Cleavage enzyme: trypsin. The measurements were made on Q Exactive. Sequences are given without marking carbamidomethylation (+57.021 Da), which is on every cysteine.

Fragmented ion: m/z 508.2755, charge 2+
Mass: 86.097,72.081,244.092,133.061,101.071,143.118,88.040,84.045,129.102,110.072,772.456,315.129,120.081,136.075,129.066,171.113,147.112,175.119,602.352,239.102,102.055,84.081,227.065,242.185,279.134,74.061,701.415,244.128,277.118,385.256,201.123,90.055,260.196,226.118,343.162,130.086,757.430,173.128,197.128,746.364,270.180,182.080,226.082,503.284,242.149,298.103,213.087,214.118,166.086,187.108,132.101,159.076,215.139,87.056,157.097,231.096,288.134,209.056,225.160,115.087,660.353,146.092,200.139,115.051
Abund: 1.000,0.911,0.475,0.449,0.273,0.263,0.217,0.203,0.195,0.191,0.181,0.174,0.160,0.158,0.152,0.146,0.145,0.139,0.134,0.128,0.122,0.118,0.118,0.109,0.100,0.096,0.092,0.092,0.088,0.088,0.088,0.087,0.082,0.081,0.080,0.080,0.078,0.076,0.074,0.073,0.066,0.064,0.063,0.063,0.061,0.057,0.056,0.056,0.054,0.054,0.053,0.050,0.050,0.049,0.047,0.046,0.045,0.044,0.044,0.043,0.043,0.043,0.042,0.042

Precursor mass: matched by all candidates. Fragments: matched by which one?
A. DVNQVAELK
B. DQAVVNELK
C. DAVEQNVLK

Select B (DQAVVNELK). Per candidate, the matched b and y ions number 2 for A, 8 for B and 2 for C.

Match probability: 0.99
Labelled peaks: imm. V (72.081); imm. E-H2O (84.045); imm. K-NH3 (84.081); imm. L/I (86.097); imm. N (87.056); a1 (88.040); imm. Q (101.071); imm. E (102.055); y1-H2O (129.102); y1-NH3 (130.086); AV-CO internal (143.118); y1 (147.112); AV internal (171.113); VN internal (214.118); b2-H2O (226.082); b2-NH3 (227.065); y2-H2O (242.185); b2 (244.092); y2 (260.196); AVV internal (270.180); b3-NH3 (298.103); b3 (315.129); VNE internal (343.162); y4 (503.284); y5 (602.352); y6 (701.415); y7 (772.456)